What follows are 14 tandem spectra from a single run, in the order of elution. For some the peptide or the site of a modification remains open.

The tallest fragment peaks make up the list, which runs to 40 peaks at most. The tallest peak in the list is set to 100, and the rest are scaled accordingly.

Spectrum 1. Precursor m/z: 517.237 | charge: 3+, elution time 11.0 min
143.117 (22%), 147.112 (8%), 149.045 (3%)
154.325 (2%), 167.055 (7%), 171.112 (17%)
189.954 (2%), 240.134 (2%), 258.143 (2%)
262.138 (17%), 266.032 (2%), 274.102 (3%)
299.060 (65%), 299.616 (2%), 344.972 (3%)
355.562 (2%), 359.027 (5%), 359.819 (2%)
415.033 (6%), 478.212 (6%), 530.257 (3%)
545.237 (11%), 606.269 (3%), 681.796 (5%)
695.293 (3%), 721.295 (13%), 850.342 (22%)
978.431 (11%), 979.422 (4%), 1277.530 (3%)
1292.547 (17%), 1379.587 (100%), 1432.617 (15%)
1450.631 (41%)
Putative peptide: VASGEQKEDQSEDK (confidence 99%)
Modifications: none
Cleavages seen: 10 of 13
From protein: Transforming growth factor beta-1-induced transcript 1 protein (TGFB1I1, O43294)
Location: 120-133
Order not fixed by the main ion series: G4-Q6, S11-E12
Identified fragments:
143.117 (22%) a2, 147.112 (8%) y1, 149.045 (3%) ?
154.325 (2%) ?, 167.055 (7%) ?, 171.112 (17%) b2
189.954 (2%) ?, 240.134 (2%) b3-H2O, 258.143 (2%) b3
262.138 (17%) y2, 266.032 (2%) ?, 274.102 (3%) int. SGE
299.060 (65%) ?, 299.616 (2%) ?, 344.972 (3%) ?
355.562 (2%) ?, 359.027 (5%) ?, 359.819 (2%) ?
415.033 (6%) ?, 478.212 (6%) y4, 530.257 (3%) ?
545.237 (11%) y9-NH3^2+, 606.269 (3%) y5, 681.796 (5%) ?
695.293 (3%) ?, 721.295 (13%) y6, 850.342 (22%) y7
978.431 (11%) y8, 979.422 (4%) ?, 1277.530 (3%) ?
1292.547 (17%) y11, 1379.587 (100%) y12, 1432.617 (15%) y13-H2O
1450.631 (41%) y13

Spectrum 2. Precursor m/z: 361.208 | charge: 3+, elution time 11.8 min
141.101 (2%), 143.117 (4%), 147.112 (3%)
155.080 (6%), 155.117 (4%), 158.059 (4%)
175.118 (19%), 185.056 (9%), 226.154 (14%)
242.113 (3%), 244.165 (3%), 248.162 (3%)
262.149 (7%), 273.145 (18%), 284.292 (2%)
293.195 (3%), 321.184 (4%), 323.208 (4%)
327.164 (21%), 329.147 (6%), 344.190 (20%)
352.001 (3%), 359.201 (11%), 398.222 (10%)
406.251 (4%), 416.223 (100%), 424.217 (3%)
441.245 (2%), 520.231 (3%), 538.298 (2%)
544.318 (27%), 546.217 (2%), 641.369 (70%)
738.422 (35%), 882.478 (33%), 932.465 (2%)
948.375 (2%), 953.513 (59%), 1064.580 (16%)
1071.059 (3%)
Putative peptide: KASGPPKGPSR (confidence 99%)
Modifications: none
Cleavages seen: 10 of 10
From protein: Cysteine-rich protein 2 (CRIP2, P52943)
Location: 102-112
Order not fixed by the main ion series: none
Identified fragments:
141.101 (2%) ?, 143.117 (4%) ?, 147.112 (3%) ?
155.080 (6%) int. GP, 155.117 (4%) ?, 158.059 (4%) ?
175.118 (19%) y1, 185.056 (9%) ?, 226.154 (14%) int. PK
242.113 (3%) int. SGP, 244.165 (3%) ?, 248.162 (3%) ?
262.149 (7%) y2, 273.145 (18%) ?, 284.292 (2%) ?
293.195 (3%) ?, 321.184 (4%) y6^2+, 323.208 (4%) int. PPK
327.164 (21%) b4-NH3, 329.147 (6%) ?, 344.190 (20%) b4
352.001 (3%) ?, 359.201 (11%) y3, 398.222 (10%) y8^2+
406.251 (4%) ?, 416.223 (100%) y4, 424.217 (3%) b5-NH3
441.245 (2%) b5, 520.231 (3%) ?, 538.298 (2%) b6
544.318 (27%) y5, 546.217 (2%) ?, 641.369 (70%) y6
738.422 (35%) y7, 882.478 (33%) y9, 932.465 (2%) ?
948.375 (2%) ?, 953.513 (59%) y10, 1064.580 (16%) ?
1071.059 (3%) ?

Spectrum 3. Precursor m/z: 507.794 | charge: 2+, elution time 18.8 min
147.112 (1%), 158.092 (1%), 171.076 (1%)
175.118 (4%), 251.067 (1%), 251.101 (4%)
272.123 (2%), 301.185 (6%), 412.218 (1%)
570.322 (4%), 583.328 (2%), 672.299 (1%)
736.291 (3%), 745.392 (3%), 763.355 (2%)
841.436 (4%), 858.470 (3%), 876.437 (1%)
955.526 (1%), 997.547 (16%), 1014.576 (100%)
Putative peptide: RLGGQAVGTR (confidence 90%)
Modifications: none
Cleavages seen: 4 of 9
From protein: Laminin subunit alpha-5 (LAMA5, O15230)
Location: 2249-2258
Order not fixed by the main ion series: G3-A6, V7-T9
Identified fragments:
147.112 (1%) ?, 158.092 (1%) y1-NH3, 171.076 (1%) ?
175.118 (4%) y1, 251.067 (1%) ?, 251.101 (4%) ?
272.123 (2%) ?, 301.185 (6%) ?, 412.218 (1%) b9-NH3^2+
570.322 (4%) ?, 583.328 (2%) b6, 672.299 (1%) ?
736.291 (3%) ?, 745.392 (3%) y8, 763.355 (2%) ?
841.436 (4%) ?, 858.470 (3%) y9, 876.437 (1%) ?
955.526 (1%) ?, 997.547 (16%) ?, 1014.576 (100%) p

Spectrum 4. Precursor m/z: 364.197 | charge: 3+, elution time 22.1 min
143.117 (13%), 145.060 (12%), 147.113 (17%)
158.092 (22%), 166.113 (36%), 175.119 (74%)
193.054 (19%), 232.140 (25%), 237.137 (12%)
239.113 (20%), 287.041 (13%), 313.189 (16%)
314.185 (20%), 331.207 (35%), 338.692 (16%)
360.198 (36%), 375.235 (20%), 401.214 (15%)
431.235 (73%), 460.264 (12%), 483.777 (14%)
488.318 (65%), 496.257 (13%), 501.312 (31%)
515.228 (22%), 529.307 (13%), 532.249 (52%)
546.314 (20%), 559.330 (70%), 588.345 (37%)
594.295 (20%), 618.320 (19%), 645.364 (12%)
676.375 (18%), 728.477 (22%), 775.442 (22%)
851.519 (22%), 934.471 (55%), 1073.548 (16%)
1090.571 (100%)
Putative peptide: RPYDLDRR (confidence 99%)
Modifications: none
Cleavages seen: 4 of 7
Order not fixed by the main ion series: P2-D4, L5-D6
Identified fragments:
143.117 (13%) ?, 145.060 (12%) ?, 147.113 (17%) ?
158.092 (22%) y1-NH3, 166.113 (36%) y2^2+, 175.119 (74%) y1
193.054 (19%) ?, 232.140 (25%) ?, 237.137 (12%) b2-NH3
239.113 (20%) ?, 287.041 (13%) ?, 313.189 (16%) ?
314.185 (20%) ?, 331.207 (35%) ?, 338.692 (16%) ?
360.198 (36%) ?, 375.235 (20%) ?, 401.214 (15%) ?
431.235 (73%) ?, 460.264 (12%) ?, 483.777 (14%) ?
488.318 (65%) ?, 496.257 (13%) ?, 501.312 (31%) ?
515.228 (22%) b4-NH3, 529.307 (13%) ?, 532.249 (52%) b4
546.314 (20%) ?, 559.330 (70%) y4, 588.345 (37%) ?
594.295 (20%) ?, 618.320 (19%) ?, 645.364 (12%) ?
676.375 (18%) ?, 728.477 (22%) ?, 775.442 (22%) ?
851.519 (22%) ?, 934.471 (55%) y7, 1073.548 (16%) ?
1090.571 (100%) p

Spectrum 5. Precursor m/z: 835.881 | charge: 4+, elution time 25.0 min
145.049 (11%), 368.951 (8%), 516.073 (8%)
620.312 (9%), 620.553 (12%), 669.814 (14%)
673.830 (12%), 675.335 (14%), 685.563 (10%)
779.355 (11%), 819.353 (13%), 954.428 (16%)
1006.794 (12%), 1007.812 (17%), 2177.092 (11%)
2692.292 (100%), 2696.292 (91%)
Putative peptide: unidentified

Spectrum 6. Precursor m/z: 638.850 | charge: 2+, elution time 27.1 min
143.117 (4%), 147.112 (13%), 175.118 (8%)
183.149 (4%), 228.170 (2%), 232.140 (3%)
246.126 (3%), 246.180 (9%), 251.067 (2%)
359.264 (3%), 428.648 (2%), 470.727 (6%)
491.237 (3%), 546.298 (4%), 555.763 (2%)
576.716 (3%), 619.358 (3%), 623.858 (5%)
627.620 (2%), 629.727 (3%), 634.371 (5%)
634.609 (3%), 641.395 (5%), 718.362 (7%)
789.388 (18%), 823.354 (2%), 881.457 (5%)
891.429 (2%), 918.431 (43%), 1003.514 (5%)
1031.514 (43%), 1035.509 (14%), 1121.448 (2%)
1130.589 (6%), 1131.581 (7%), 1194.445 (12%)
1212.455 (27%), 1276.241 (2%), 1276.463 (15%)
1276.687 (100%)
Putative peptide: TRSIMAEELVK (confidence 90%)
Modifications: none
Cleavages seen: 4 of 10
From protein: TATA element modulatory factor (TMF1, P82094)
Location: 1013-1023
Order not fixed by the main ion series: T1-E7
Identified fragments:
143.117 (4%) ?, 147.112 (13%) y1, 175.118 (8%) ?
183.149 (4%) ?, 228.170 (2%) y2-H2O, 232.140 (3%) ?
246.126 (3%) ?, 246.180 (9%) y2, 251.067 (2%) ?
359.264 (3%) y3, 428.648 (2%) ?, 470.727 (6%) ?
491.237 (3%) ?, 546.298 (4%) ?, 555.763 (2%) ?
576.716 (3%) ?, 619.358 (3%) ?, 623.858 (5%) ?
627.620 (2%) ?, 629.727 (3%) ?, 634.371 (5%) ?
634.609 (3%) ?, 641.395 (5%) ?, 718.362 (7%) ?
789.388 (18%) b7, 823.354 (2%) ?, 881.457 (5%) ?
891.429 (2%) ?, 918.431 (43%) b8, 1003.514 (5%) a9
1031.514 (43%) b9, 1035.509 (14%) ?, 1121.448 (2%) ?
1130.589 (6%) b10, 1131.581 (7%) ?, 1194.445 (12%) ?
1212.455 (27%) ?, 1276.241 (2%) ?, 1276.463 (15%) ?
1276.687 (100%) p

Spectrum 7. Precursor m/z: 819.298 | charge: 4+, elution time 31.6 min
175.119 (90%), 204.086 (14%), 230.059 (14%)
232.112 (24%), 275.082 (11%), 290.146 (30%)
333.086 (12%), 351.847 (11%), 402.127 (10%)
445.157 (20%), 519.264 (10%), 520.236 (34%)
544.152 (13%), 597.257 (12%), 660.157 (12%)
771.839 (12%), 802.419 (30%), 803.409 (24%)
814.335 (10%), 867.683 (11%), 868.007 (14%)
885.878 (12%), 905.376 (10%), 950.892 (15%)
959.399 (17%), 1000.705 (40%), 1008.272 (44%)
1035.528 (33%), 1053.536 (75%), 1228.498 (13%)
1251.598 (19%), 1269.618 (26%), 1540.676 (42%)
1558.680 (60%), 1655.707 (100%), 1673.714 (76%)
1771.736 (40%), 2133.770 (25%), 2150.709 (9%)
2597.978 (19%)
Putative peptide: C(+57.02)NGDNDC(+57.02)GDFSDEDDC(+57.02)ESEPRPPC(+57.02)RDR (confidence 90%)
Modifications: carbamidomethylation on C1, carbamidomethylation on C7, carbamidomethylation on C16 and carbamidomethylation on C24
Cleavages seen: 9 of 26
From protein: Complement component C9 (C9, P02748)
Location: 119-145
Order not fixed by the main ion series: C1-N2, G3-D9, F10-D12, E13-D14, C16-E17, S18-E19, P20-R25
Identified fragments:
175.119 (90%) y1, 204.086 (14%) ?, 230.059 (14%) ?
232.112 (24%) ?, 275.082 (11%) b2, 290.146 (30%) y2
333.086 (12%) int. DC(+57.02)G, 351.847 (11%) y8^3+, 402.127 (10%) int. GDND
445.157 (20%) ?, 519.264 (10%) ?, 520.236 (34%) y12^3+
544.152 (13%) b5-NH3, 597.257 (12%) ?, 660.157 (12%) ?
771.839 (12%) ?, 802.419 (30%) ?, 803.409 (24%) ?
814.335 (10%) ?, 867.683 (11%) ?, 868.007 (14%) ?
885.878 (12%) y14-H2O^2+, 905.376 (10%) ?, 950.892 (15%) y15-NH3^2+
959.399 (17%) y15^2+, 1000.705 (40%) y25^3+, 1008.272 (44%) b9
1035.528 (33%) y8-H2O, 1053.536 (75%) y8, 1228.498 (13%) ?
1251.598 (19%) y10-H2O, 1269.618 (26%) y10, 1540.676 (42%) y12-H2O
1558.680 (60%) y12, 1655.707 (100%) y13-H2O, 1673.714 (76%) y13
1771.736 (40%) y14-NH3, 2133.770 (25%) ?, 2150.709 (9%) ?
2597.978 (19%) ?

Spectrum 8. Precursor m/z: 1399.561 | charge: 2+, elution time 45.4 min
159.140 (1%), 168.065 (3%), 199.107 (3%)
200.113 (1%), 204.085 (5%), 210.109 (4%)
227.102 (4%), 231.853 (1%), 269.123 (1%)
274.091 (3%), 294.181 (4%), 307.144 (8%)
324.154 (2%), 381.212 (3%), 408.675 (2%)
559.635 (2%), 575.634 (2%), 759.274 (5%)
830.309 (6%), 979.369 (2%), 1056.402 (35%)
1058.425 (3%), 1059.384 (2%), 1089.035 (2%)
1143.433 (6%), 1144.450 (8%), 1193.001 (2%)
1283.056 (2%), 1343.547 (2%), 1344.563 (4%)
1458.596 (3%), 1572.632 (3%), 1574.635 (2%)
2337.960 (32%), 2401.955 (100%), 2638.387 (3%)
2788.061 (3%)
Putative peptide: GNPEPPVSGEM(+15.99)DDNSLSPEAC(+57.02)YEC(+57.02)K (confidence 90%)
Modifications: oxidation on M11, carbamidomethylation on C21 and carbamidomethylation on C24
Cleavages seen: 7 of 24
From protein: Fibrillin-1 (FBN1, P35555)
Location: 2695-2719
Order not fixed by the main ion series: G1-P3, E4-N14, S15-L16, P18-E19, C21-E23, C24-K25
Identified fragments:
159.140 (1%) ?, 168.065 (3%) ?, 199.107 (3%) ?
200.113 (1%) ?, 204.085 (5%) ?, 210.109 (4%) ?
227.102 (4%) ?, 231.853 (1%) ?, 269.123 (1%) b3
274.091 (3%) ?, 294.181 (4%) int. PPV, 307.144 (8%) y2
324.154 (2%) int. PEP, 381.212 (3%) int. PPVS, 408.675 (2%) ?
559.635 (2%) ?, 575.634 (2%) ?, 759.274 (5%) y5
830.309 (6%) y6, 979.369 (2%) ?, 1056.402 (35%) y8
1058.425 (3%) ?, 1059.384 (2%) ?, 1089.035 (2%) ?
1143.433 (6%) y9, 1144.450 (8%) ?, 1193.001 (2%) ?
1283.056 (2%) ?, 1343.547 (2%) y11, 1344.563 (4%) ?
1458.596 (3%) ?, 1572.632 (3%) ?, 1574.635 (2%) ?
2337.960 (32%) ?, 2401.955 (100%) ?, 2638.387 (3%) ?
2788.061 (3%) ?

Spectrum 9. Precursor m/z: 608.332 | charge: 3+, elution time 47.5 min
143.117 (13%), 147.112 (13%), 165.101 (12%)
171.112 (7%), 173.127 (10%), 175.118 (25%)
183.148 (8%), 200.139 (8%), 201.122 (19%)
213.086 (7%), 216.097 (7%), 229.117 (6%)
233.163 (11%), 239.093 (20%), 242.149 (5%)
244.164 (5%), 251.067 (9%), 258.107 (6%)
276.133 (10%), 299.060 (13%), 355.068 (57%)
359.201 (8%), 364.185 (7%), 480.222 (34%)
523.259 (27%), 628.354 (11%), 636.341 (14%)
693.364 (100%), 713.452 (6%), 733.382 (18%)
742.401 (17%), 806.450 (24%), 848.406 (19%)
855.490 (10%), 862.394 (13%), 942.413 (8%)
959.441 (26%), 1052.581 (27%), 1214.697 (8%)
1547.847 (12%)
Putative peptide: FQGGKKEELIGIAYNR (confidence 90%)
Modifications: none
Cleavages seen: 6 of 15
From protein: Fermitin family homolog 2 (FERMT2, Q96AC1)
Location: 577-592
Order not fixed by the main ion series: F1-Q2, G3-L9, A13-N15
Identified fragments:
143.117 (13%) ?, 147.112 (13%) ?, 165.101 (12%) ?
171.112 (7%) ?, 173.127 (10%) ?, 175.118 (25%) y1
183.148 (8%) ?, 200.139 (8%) ?, 201.122 (19%) ?
213.086 (7%) ?, 216.097 (7%) ?, 229.117 (6%) ?
233.163 (11%) ?, 239.093 (20%) ?, 242.149 (5%) int. GIA
244.164 (5%) ?, 251.067 (9%) ?, 258.107 (6%) ?
276.133 (10%) b2, 299.060 (13%) ?, 355.068 (57%) ?
359.201 (8%) ?, 364.185 (7%) ?, 480.222 (34%) ?
523.259 (27%) y4, 628.354 (11%) b6-H2O, 636.341 (14%) y5
693.364 (100%) y6, 713.452 (6%) ?, 733.382 (18%) ?
742.401 (17%) ?, 806.450 (24%) y7, 848.406 (19%) ?
855.490 (10%) ?, 862.394 (13%) ?, 942.413 (8%) ?
959.441 (26%) ?, 1052.581 (27%) ?, 1214.697 (8%) ?
1547.847 (12%) y14

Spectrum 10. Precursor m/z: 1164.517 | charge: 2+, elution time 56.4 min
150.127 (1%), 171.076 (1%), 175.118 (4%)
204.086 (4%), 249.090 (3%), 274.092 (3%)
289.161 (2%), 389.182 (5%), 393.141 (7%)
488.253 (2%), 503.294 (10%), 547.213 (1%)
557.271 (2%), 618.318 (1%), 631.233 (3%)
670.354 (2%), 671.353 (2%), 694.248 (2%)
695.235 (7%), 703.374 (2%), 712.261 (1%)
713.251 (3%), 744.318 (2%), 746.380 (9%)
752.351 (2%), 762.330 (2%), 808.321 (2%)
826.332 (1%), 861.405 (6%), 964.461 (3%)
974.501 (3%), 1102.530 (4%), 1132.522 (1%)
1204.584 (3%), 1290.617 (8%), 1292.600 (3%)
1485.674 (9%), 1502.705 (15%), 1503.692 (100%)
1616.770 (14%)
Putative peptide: NDYATM(+15.99)LPDSTEIDQDTINR (confidence 99%)
Modifications: oxidation on M6
Cleavages seen: 11 of 19
From protein: Collagen alpha-2(VI) chain (COL6A2, P12110)
Location: 214-233
Order not fixed by the main ion series: N1-Y3, A4-M6, P8-S10, T11-E12, T17-I18
Identified fragments:
150.127 (1%) ?, 171.076 (1%) ?, 175.118 (4%) y1
204.086 (4%) ?, 249.090 (3%) int. TM(+15.99), 274.092 (3%) ?
289.161 (2%) y2, 389.182 (5%) ?, 393.141 (7%) b3
488.253 (2%) ?, 503.294 (10%) y4, 547.213 (1%) b5-H2O
557.271 (2%) ?, 618.318 (1%) y5, 631.233 (3%) ?
670.354 (2%) ?, 671.353 (2%) ?, 694.248 (2%) b6-H2O
695.235 (7%) b6-NH3, 703.374 (2%) ?, 712.261 (1%) b6
713.251 (3%) ?, 744.318 (2%) ?, 746.380 (9%) y6
752.351 (2%) y13^2+, 762.330 (2%) ?, 808.321 (2%) b7-NH3
826.332 (1%) ?, 861.405 (6%) y7, 964.461 (3%) ?
974.501 (3%) y8, 1102.530 (4%) ?, 1132.522 (1%) p-CH4SO^2+
1204.584 (3%) y10, 1290.617 (8%) ?, 1292.600 (3%) ?
1485.674 (9%) y13-H2O, 1502.705 (15%) ?, 1503.692 (100%) y13
1616.770 (14%) y14

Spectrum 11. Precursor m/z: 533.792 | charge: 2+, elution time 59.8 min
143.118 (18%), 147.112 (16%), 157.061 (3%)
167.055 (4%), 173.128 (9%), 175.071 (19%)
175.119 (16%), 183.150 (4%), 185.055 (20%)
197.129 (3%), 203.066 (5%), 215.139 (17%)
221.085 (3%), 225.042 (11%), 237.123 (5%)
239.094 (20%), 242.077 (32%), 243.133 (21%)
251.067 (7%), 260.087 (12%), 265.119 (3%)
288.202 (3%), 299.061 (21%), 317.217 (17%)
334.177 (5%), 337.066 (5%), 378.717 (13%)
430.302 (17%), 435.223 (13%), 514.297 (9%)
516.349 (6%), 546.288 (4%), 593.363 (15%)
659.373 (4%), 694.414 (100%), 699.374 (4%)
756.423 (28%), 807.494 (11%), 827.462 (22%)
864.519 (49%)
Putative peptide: DSGITYLGIK (confidence 99%)
Modifications: none
Cleavages seen: 7 of 9
From protein: Dual specificity protein phosphatase 3 (DUSP3, P51452)
Location: 80-89
Order not fixed by the main ion series: D1-S2, G8-I9
Identified fragments:
143.118 (18%) ?, 147.112 (16%) y1, 157.061 (3%) ?
167.055 (4%) ?, 173.128 (9%) ?, 175.071 (19%) a2
175.119 (16%) ?, 183.150 (4%) ?, 185.055 (20%) b2-H2O
197.129 (3%) int. IT-H2O, 203.066 (5%) b2, 215.139 (17%) int. IT
221.085 (3%) ?, 225.042 (11%) ?, 237.123 (5%) int. TY-CO
239.094 (20%) ?, 242.077 (32%) b3-H2O, 243.133 (21%) ?
251.067 (7%) ?, 260.087 (12%) b3, 265.119 (3%) int. TY
288.202 (3%) ?, 299.061 (21%) ?, 317.217 (17%) y3
334.177 (5%) int. YLG, 337.066 (5%) ?, 378.717 (13%) ?
430.302 (17%) y4, 435.223 (13%) int. GITY, 514.297 (9%) ?
516.349 (6%) ?, 546.288 (4%) ?, 593.363 (15%) y5
659.373 (4%) ?, 694.414 (100%) y6, 699.374 (4%) ?
756.423 (28%) ?, 807.494 (11%) y7, 827.462 (22%) ?
864.519 (49%) y8

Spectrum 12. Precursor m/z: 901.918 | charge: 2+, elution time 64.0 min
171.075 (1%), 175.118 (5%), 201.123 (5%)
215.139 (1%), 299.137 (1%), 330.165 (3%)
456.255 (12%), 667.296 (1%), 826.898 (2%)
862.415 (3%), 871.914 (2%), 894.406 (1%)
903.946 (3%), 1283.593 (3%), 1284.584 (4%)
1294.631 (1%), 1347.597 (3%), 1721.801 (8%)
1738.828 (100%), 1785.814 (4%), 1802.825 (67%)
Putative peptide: RALDQYLM(+15.99)EFNAC(+57.02)R (confidence 90%)
Modifications: oxidation on M8 and carbamidomethylation on C13
Cleavages seen: 4 of 13
From protein: Complement component C8 alpha chain (C8A, P07357)
Location: 485-498
Order not fixed by the main ion series: R1-D4, Q5-E9, N11-C13
Identified fragments:
171.075 (1%) ?, 175.118 (5%) y1, 201.123 (5%) ?
215.139 (1%) ?, 299.137 (1%) ?, 330.165 (3%) ?
456.255 (12%) b4, 667.296 (1%) y5, 826.898 (2%) ?
862.415 (3%) ?, 871.914 (2%) ?, 894.406 (1%) ?
903.946 (3%) ?, 1283.593 (3%) b10, 1284.584 (4%) ?
1294.631 (1%) ?, 1347.597 (3%) ?, 1721.801 (8%) ?
1738.828 (100%) ?, 1785.814 (4%) ?, 1802.825 (67%) p

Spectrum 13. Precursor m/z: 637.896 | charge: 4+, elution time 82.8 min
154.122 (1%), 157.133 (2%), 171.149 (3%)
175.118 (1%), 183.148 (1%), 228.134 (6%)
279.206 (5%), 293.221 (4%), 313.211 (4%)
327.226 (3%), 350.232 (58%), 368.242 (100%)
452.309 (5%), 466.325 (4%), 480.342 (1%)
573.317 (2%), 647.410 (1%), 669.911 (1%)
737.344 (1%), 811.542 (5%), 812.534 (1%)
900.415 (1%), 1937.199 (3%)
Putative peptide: LNLVATPLFLKPGIPYPIKVQVK (confidence 60%); another sequence or form (confidence 40%)
Identified fragments:
154.122 (1%) ?, 157.133 (2%) ?, 171.149 (3%) ?
175.118 (1%) ?, 183.148 (1%) ?, 228.134 (6%) b2
279.206 (5%) ?, 293.221 (4%) ?, 313.211 (4%) ?
327.226 (3%) ?, 350.232 (58%) ?, 368.242 (100%) ?
452.309 (5%) ?, 466.325 (4%) ?, 480.342 (1%) ?
573.317 (2%) ?, 647.410 (1%) ?, 669.911 (1%) y12^2+
737.344 (1%) ?, 811.542 (5%) y7, 812.534 (1%) ?
900.415 (1%) ?, 1937.199 (3%) y17

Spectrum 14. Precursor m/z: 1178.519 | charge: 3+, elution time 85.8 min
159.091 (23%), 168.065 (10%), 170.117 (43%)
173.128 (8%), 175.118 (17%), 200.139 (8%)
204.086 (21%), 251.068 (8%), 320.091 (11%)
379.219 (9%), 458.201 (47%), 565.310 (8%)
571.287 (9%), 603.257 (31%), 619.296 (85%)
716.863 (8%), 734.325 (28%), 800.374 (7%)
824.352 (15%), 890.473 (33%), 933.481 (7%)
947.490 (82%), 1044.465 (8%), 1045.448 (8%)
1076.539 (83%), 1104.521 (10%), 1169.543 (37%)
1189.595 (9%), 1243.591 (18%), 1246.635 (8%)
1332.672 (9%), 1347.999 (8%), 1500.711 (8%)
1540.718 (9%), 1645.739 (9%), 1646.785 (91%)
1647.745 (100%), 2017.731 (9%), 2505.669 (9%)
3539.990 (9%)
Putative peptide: none found

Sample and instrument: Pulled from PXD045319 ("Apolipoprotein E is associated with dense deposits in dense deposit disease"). The specimen is from Homo sapiens. Experimental condition: material: laser-microdissected glomeruli (FFPE kidney biopsy); clinical group: dense deposit disease. enzyme=trypsin.